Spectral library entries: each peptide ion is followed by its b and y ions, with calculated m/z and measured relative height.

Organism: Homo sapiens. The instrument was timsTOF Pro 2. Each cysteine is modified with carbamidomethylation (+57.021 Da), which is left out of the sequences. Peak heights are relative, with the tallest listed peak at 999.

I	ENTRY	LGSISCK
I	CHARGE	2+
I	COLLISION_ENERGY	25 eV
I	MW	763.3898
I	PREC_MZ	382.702
258.145=341 <b3>
307.143=263 <y2>
394.175=837 <y3>
507.260=689 <y4>
594.292=380 <y5>
651.313=999 <y6>

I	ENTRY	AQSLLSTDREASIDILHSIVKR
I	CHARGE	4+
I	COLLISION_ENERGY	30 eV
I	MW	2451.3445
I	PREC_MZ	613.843
370.232=311 <y6++>
402.282=363 <y3>
426.774=636 <y7++>
483.316=376 <y8++>
515.366=363 <y4>
540.830=350 <y9++>
602.398=999 <y5>
640.888=571 <y11++>
739.457=973 <y6>
852.541=285 <y7>
876.492=649 <y15++>
965.625=130 <y8>
1080.652=661 <y9>

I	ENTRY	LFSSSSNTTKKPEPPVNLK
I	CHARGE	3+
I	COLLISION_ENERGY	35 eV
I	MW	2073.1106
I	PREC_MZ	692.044
261.160=560 <b2>
447.258=520 <y8++>
570.361=102 <y5>
591.312=102 <b11++>
667.414=612 <y6>
733.422=734 <y13++>
776.938=296 <y14++>
863.970=632 <y16++>
893.509=133 <y8>
907.486=622 <y17++>
907.968=224 <b17++>
964.510=285 <b18++>
981.021=999 <y18++>
1021.604=122 <y9>

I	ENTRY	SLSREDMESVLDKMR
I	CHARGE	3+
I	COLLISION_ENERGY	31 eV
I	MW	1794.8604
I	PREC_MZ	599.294
275.144=172 <y4++>
306.159=180 <y2>
331.686=336 <y5++>
344.667=999 <b6++>
381.221=624 <y6++>
424.737=507 <y7++>
434.254=734 <y3>
474.708=468 <b8++>
489.258=453 <y8++>
518.224=211 <b9++>
549.281=859 <y4>
554.778=343 <y9++>
612.292=484 <y10++>
624.300=195 <b11++>
662.365=968 <y5>
688.326=921 <b6>
745.861=265 <b13++>
761.434=663 <y6>
798.379=180 <y13++>
819.367=913 <b7>
848.466=679 <y7>
854.921=585 <y14++>
948.409=999 <b8>
977.508=156 <y8>
1035.441=453 <b9>
1134.510=187 <b10>
1362.621=414 <b12>

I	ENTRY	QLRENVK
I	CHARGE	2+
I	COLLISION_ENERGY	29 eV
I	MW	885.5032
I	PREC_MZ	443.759
398.251=474 <b3>
489.267=474 <y4>
527.294=474 <b4>
641.337=999 <b5>
645.368=242 <y5>
740.405=848 <b6>
758.452=494 <y6>